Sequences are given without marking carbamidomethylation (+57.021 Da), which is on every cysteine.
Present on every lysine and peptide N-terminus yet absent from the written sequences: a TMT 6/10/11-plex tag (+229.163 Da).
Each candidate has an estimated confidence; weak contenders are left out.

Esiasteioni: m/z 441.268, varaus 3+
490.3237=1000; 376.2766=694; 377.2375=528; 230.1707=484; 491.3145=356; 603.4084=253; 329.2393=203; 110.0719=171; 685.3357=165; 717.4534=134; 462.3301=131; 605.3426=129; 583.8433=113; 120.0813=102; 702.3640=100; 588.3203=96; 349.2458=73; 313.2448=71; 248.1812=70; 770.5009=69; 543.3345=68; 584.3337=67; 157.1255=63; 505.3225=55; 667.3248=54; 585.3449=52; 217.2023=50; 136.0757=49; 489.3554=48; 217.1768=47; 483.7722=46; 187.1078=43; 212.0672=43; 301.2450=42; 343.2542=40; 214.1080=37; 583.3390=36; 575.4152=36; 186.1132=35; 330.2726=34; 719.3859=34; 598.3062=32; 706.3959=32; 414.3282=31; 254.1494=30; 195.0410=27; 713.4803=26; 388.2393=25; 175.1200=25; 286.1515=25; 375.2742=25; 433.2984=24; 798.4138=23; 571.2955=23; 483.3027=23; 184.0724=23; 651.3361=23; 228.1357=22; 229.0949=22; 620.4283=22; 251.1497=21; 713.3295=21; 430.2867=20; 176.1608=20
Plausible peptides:
1. FLLNNDK (90%)
Modified residues: only the fixed ones | Calculated monoisotopic mass: 1320.7807 Da | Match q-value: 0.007 | Residues whose order the peaks leave open: N5-D6
Explained peaks: [(120.0813, "immonium F"), (228.1357, "internal-LN"), (229.0949, "internal-NN"), (230.1707, "tag ion"), (349.2458, "a1"), (376.2766, "y1"), (377.2375, "b1"), (462.3301, "a2"), (490.3237, "b2"), (575.4152, "a3"), (588.3203, "y3-NH3"), (603.4084, "b3"), (605.3426, "y3"), (702.3640, "y4-NH3"), (717.4534, "b4"), (719.3859, "y4")]

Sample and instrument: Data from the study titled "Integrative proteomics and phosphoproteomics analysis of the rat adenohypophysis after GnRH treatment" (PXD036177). The sample analysed here came from Rattus norvegicus. Protease: trypsin. Spectra from Q Exactive HF, fragmentation method HCD.